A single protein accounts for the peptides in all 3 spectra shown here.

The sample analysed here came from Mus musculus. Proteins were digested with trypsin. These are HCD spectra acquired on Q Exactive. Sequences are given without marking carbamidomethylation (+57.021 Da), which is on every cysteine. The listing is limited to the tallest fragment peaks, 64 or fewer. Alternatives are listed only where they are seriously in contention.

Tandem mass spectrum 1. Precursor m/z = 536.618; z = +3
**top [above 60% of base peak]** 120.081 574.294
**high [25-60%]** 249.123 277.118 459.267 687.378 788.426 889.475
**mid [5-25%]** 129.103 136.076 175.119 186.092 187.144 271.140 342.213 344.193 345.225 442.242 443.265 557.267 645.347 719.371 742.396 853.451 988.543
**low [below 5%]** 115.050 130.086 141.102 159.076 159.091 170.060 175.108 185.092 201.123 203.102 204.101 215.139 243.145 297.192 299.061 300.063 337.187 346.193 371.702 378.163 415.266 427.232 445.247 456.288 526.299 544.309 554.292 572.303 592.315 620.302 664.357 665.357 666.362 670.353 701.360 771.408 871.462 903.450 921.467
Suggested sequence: FETK[+114.0429]VTTLDNGLR
Estimated confidence: 99%
What each peak is:
120.081,F immonium
175.108,int TT-CO
175.119,y1
185.092,int TT-H2O
187.144,int TL-CO
201.123,int VT
203.102,int TT
215.139,int TL
249.123,a2
277.118,b2
342.213,int K[+114.0429]V
344.193,y6²⁺
345.225,y3
378.163,b3
442.242,y4-NH3
459.267,y4
544.309,int TK[+114.0429]VT
557.267,y5-NH3
572.303,int ETK[+114.0429]V
574.294,y5
620.302,b4
666.362,y11²⁺
670.353,y6-NH3
687.378,y6
701.360,b5-H2O
719.371,b5
788.426,y7
871.462,y8-H2O
889.475,y8
903.450,b7-H2O
921.467,b7
988.543,y9

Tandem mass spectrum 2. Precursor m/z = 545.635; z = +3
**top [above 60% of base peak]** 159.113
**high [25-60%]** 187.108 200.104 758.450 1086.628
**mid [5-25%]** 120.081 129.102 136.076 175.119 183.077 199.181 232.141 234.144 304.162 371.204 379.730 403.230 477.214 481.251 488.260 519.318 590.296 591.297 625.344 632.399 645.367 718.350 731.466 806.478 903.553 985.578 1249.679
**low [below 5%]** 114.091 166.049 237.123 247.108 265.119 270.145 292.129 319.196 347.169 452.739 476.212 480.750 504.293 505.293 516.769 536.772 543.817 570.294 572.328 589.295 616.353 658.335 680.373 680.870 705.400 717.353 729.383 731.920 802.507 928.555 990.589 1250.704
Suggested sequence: SVAQYTGGIIK[+114.0429]VER
Estimated confidence: 99%
What each peak is:
136.076,Y immonium
159.113,a2
175.119,y1
187.108,b2
200.104,int AQ
237.123,int YT-CO
247.108,int YT-H2O
265.119,int YT
292.129,int QY
304.162,y2
379.730,y5²⁺
403.230,y3
543.817,y9²⁺
625.344,y10²⁺
645.367,y4
680.373,y11-H2O²⁺
680.870,y11-NH3²⁺
758.450,y5
928.555,y7
985.578,y8
1086.628,y9
1249.679,y10

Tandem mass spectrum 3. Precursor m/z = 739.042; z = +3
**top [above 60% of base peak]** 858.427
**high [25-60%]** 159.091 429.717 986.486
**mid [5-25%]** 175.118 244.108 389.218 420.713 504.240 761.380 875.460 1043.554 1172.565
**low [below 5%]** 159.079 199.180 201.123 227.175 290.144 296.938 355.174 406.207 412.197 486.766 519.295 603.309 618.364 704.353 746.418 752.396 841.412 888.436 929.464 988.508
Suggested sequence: K[+114.0429]YLVGAEPAWGAPGTVDVDR
Estimated confidence: 99%
What each peak is:
159.091,W immonium
175.118,y1
201.123,int TV
244.108,y4-NH3²⁺
290.144,y2
355.174,int PAW
389.218,y3
406.207,b2
412.197,int PAWG
420.713,y8-H2O²⁺
429.717,y8²⁺
486.766,b8²⁺
504.240,y4
519.295,b3
603.309,y5
618.364,b4
704.353,y6
746.418,b6
761.380,y7
841.412,y8-NH3
858.427,y8
875.460,b7
929.464,y9
986.486,y10
1043.554,b9
1172.565,y11

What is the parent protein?
Mitochondrial-processing peptidase subunit alpha (Pmpca, Q9DC61).

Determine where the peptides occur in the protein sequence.
FETKVTTLDNGLR (64-76), KYLVGAEPAWGAPGTVDVDR (268-287), SVAQYTGGIIKVER (288-301).

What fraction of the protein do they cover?
47/524 residues (9%).